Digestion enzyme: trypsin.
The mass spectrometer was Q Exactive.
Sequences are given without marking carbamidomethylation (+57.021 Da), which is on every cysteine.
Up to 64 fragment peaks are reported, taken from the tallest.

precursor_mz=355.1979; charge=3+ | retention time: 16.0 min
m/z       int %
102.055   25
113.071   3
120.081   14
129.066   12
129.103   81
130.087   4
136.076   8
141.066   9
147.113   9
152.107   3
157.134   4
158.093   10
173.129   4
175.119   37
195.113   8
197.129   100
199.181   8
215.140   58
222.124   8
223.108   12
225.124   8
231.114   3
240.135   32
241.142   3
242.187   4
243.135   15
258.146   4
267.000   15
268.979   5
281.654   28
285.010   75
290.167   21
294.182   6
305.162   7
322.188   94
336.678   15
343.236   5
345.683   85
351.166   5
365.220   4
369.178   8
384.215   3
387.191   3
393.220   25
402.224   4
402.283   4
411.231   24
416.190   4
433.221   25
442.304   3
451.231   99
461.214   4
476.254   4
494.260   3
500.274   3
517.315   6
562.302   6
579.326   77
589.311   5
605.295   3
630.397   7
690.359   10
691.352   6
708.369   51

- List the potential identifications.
  ELLEKEFR
P(correct): 0.99

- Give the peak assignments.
  451.23 is y3, 322.19 is y2, 345.68 is y5-H2O++, 579.33 is y4, 215.14 is a2, 708.37 is y5, 175.12 is y1, 240.14 is int. EK-H2O, 281.65 is y4-NH3++, 433.22 is y3-H2O, 102.06 is a1, 411.23 is y6++, 290.17 is y4++, 243.14 is b2, 120.08 is F immonium, 690.36 is y5-H2O, 158.09 is y1-NH3, 369.18 is int. EKE-H2O, 225.12 is b2-H2O, 305.16 is y2-NH3, 562.30 is y4-NH3, 402.22 is y6-H2O++, 258.15 is int. EK, 500.27 is int. LEKE, 387.19 is int. EKE

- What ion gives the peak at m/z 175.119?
  The peak at m/z 175.119 is assigned to y1, which represents the last residue (R), charge 1+.